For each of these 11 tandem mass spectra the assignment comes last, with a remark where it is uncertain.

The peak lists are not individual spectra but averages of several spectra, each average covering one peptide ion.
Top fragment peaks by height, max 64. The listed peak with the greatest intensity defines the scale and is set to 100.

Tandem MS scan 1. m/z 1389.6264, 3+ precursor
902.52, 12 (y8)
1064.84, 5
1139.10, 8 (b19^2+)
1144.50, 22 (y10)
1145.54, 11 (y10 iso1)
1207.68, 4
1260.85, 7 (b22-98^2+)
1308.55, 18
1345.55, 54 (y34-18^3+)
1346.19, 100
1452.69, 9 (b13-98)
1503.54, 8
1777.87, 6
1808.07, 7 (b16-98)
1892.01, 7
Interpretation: DKETSLS(ph)PQKENIQNIEQNNINNQYNQNNSNDNPK
Estimated confidence: 0.40
Alternatives: DKETS(ph)LSPQKENIQNIEQNNINNQYNQNNSNDNPK, probability 0.10; DKET(ph)SLSPQKENIQNIEQNNINNQYNQNNSNDNPK, probability 0.05; anything else, probability 0.45
Positional isomers that this scan does not fully resolve.

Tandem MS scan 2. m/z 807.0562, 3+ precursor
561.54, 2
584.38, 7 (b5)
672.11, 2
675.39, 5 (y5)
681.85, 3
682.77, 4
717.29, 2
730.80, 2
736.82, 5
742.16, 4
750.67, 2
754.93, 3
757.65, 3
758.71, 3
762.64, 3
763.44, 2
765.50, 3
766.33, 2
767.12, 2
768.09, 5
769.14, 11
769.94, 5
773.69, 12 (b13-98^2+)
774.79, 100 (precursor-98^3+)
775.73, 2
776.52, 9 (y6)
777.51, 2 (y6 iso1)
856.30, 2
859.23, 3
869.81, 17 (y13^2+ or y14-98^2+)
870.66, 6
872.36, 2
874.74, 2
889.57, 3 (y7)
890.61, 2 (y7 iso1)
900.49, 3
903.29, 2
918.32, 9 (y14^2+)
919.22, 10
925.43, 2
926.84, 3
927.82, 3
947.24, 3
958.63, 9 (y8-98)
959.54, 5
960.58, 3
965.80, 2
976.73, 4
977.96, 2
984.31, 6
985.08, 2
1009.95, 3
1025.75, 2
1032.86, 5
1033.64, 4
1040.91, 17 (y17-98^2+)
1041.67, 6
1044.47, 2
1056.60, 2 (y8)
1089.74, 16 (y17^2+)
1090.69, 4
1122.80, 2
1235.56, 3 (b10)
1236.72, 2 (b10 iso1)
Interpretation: LKINDPYDYLKS(ph)ITNQEER
Estimated confidence: 0.85
Alternatives: LKINDPYDYLKSIT(ph)NQEER, probability 0.10
Positional isomers that this scan does not fully resolve.
Residues whose order the peaks leave open: L1-K2, I3-D5, P6-L10, N15-R19

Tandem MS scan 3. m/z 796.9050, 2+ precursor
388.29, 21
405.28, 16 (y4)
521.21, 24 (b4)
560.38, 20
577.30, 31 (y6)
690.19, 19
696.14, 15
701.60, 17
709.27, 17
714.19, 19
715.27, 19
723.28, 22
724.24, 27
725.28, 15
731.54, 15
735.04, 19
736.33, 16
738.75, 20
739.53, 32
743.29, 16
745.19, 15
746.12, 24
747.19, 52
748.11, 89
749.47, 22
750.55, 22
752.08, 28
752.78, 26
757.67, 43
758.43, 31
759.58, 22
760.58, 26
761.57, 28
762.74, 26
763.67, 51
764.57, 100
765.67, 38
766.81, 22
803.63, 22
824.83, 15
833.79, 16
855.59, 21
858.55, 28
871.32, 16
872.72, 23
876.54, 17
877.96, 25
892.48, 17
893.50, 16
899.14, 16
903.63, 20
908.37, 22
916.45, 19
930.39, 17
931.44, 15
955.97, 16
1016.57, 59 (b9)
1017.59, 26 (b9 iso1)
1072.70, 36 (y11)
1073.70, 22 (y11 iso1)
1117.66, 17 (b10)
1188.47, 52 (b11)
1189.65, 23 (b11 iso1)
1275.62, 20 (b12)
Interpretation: NSYRPGDIITASNGK
Estimated confidence: 0.99
Alternatives: nothing close
Residues whose order the peaks leave open: N1-R4, P5-I9, N13-K15

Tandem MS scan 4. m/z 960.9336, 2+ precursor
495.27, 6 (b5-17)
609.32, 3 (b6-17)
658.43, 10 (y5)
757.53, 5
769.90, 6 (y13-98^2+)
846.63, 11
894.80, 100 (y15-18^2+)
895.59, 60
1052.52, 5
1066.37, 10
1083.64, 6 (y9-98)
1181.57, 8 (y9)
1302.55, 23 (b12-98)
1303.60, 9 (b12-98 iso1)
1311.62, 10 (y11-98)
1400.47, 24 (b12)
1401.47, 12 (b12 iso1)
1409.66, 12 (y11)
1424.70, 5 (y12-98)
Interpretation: NIGNINNS(ph)LENHPYNK
Estimated confidence: 0.90
Alternatives: nothing close
Residues whose order the peaks leave open: N1-I5, S8-N11, P13-K16

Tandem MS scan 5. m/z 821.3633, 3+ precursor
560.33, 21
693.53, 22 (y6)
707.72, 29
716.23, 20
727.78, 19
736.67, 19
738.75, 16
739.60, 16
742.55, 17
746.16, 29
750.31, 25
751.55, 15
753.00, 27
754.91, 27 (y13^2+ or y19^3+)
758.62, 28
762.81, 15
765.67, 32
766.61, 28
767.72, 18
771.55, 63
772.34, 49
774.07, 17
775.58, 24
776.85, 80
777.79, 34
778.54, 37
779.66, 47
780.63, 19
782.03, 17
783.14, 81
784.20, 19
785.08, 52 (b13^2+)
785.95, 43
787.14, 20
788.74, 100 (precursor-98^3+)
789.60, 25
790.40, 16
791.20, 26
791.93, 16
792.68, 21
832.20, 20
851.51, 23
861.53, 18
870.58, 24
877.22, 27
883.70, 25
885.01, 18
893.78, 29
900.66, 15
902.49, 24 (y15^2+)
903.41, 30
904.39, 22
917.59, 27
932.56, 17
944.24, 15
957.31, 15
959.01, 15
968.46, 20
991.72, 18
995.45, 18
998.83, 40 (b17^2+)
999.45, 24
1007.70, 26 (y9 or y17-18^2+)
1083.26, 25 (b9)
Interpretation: (ac)-ASTEEVS(ph)QERSENSIQVSMTK
Estimated confidence: 0.60
Alternatives: (ac)-ASTEEVSQERS(ph)ENSIQVSMTK, probability 0.20; (ac)-ASTEEVSQERSENS(ph)IQVSMTK, probability 0.05
Positional isomers that this scan does not fully resolve.

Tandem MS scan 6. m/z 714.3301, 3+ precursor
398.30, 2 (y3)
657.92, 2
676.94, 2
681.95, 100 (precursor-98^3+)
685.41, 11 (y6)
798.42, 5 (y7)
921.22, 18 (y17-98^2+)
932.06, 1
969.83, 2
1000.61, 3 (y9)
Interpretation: TTLSDNEKAT(ph)SDLSSIHNK
Estimated confidence: 0.35
Alternatives: TTLS(ph)DNEKATSDLSSIHNK, probability 0.30; TTLSDNEKATS(ph)DLSSIHNK, probability 0.15; T(ph)TLSDNEKATSDLSSIHNK, probability 0.05; anything else, probability 0.15
Positional isomers that this scan does not fully resolve.

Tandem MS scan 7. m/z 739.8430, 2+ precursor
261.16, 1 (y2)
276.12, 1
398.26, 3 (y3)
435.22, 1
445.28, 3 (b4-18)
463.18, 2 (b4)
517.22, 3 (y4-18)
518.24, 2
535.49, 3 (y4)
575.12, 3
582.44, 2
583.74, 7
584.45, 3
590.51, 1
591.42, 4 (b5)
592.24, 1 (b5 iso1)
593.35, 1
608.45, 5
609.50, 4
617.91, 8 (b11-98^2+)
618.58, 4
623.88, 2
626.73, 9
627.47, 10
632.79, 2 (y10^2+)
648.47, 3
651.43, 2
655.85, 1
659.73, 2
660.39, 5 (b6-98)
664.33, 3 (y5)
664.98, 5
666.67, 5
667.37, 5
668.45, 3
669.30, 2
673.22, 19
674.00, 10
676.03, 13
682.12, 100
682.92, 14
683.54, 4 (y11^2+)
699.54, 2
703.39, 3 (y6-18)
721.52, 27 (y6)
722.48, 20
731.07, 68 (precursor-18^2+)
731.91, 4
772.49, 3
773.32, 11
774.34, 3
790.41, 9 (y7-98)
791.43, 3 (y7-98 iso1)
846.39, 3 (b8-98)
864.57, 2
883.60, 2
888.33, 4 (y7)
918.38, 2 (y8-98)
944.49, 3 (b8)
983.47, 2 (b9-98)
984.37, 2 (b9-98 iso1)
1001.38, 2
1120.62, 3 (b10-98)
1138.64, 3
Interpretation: LTTFKS(ph)GEHHNK
Estimated confidence: 0.99
Alternatives: nothing close
Residues whose order the peaks leave open: T3-F4, N11-K12

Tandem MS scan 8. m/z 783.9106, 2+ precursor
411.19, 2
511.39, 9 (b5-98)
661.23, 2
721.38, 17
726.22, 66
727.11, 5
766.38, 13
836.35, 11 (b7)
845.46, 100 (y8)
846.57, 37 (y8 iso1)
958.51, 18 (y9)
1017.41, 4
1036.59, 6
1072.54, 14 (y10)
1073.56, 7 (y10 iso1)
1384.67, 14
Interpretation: LS(ph)LTNINPSILSSK
Estimated confidence: 0.85
Alternatives: LSLT(ph)NINPSILSSK, probability 0.05
Positional isomers that this scan does not fully resolve.
Residues whose order the peaks leave open: L1-T4, P8-K14

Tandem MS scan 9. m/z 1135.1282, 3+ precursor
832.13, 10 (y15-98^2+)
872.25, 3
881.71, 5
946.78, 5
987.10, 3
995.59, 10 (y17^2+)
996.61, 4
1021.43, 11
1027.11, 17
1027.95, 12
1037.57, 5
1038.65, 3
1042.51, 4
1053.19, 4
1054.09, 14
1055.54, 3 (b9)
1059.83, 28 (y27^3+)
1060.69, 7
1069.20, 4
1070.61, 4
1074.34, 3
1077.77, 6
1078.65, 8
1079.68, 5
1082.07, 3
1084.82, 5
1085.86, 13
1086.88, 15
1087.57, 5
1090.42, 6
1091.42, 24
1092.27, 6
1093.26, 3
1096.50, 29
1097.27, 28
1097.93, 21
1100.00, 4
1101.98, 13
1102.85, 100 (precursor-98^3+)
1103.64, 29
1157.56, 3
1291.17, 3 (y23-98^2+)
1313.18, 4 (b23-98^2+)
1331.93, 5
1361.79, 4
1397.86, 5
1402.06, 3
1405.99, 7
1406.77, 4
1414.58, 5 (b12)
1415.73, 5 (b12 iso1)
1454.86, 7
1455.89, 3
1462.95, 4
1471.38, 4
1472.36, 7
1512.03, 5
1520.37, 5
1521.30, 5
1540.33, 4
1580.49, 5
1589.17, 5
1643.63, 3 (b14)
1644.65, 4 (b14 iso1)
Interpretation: NIHMNDENSLMDNDGERNNS(ph)NNNIGSNYK
Estimated confidence: 0.55
Alternatives: NIHMNDENSLMDNDGERNNSNNNIGS(ph)NYK, probability 0.35
Positional isomers that this scan does not fully resolve.

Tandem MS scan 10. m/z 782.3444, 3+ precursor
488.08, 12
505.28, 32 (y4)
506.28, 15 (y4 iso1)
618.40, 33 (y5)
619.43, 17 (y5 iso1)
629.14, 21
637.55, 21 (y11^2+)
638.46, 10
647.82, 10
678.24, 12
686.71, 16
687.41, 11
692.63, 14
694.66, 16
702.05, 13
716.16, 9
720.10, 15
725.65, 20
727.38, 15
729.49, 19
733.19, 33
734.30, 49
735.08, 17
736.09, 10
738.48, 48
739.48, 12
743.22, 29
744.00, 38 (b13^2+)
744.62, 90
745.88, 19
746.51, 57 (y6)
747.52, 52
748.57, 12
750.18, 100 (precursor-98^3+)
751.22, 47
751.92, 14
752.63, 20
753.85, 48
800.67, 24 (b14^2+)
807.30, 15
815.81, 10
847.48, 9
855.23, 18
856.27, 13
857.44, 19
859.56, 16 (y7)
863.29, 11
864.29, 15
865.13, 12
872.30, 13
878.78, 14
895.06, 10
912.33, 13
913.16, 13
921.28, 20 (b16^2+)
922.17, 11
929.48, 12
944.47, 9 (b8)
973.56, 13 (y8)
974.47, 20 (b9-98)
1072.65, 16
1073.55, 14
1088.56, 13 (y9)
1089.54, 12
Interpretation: S(ph)TNNKSTMQGQDNIQINSER
Estimated confidence: 0.50
Alternatives: STNNKS(ph)TMQGQDNIQINSER, probability 0.15; ST(ph)NNKSTMQGQDNIQINSER, probability 0.15; STNNKST(ph)MQGQDNIQINSER, probability 0.10
Positional isomers that this scan does not fully resolve.

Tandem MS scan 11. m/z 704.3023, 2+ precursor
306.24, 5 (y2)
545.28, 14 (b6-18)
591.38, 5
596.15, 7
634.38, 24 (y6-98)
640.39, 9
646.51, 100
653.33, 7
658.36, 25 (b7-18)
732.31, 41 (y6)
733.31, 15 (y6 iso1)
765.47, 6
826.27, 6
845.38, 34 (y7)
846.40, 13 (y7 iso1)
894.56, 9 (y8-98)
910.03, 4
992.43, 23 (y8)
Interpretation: GVGTTFLSDGS(ph)MR
Estimated confidence: 0.55
Alternatives: GVGTTFLS(ph)DGSMR, probability 0.35
Positional isomers that this scan does not fully resolve.

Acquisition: Species sampled: Plasmodium falciparum. These are CID spectra. Fragments were measured at unit resolution, so match them within 0.5 m/z.